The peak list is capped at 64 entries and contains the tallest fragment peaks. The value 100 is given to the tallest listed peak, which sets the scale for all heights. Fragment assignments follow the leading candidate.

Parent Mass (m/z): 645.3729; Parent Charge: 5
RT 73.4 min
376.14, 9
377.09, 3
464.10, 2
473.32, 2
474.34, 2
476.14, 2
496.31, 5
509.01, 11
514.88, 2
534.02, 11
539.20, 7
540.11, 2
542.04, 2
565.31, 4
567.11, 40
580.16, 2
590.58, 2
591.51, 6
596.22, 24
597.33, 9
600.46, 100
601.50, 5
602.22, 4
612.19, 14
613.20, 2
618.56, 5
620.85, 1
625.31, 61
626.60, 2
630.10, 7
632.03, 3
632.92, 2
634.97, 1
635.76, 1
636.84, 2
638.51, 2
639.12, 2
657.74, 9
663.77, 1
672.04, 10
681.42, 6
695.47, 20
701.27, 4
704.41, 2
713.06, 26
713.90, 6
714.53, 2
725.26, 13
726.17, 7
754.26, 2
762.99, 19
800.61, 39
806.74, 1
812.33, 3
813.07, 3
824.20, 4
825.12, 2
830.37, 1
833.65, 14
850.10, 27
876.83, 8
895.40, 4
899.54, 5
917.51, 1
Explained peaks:
376.14 → y1+
539.20 → y2+
596.22 → y3+
725.26 → y4+
762.99 → y9++
612.19 → y12+++
695.47 → b10++
534.02 → b12+++
850.10 → b13++
567.11 → b13+++
899.54 → b14++
600.46 → b14+++
833.65 → b18+++
800.61 → b12++ or b17+++
377.09 → y1+ iso1
540.11 → y2+ iso1
597.33 → y3+ iso1
726.17 → y4+ iso1
Matches:
#1 [+229.1629]-GHRIEEVPELPLVVEDK[+229.1629]VEGYK[+229.1629], 99%
Modified residues: a TMT 6/10/11-plex tag on the N-terminus, a TMT 6/10/11-plex tag on K17 and a TMT 6/10/11-plex tag on K22; Molecular formula: C138[13C]12H243N32[15N]3O42; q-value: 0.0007; Order not shown by the fragments: G1-L10, P11-L12, E15-V18

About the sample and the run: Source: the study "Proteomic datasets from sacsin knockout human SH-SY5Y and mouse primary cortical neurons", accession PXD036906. The sample was taken from Mus musculus. Proteins were cut into peptides with trypsin. How were the ions fragmented? By CID. Fragment tolerance: 0.5 m/z.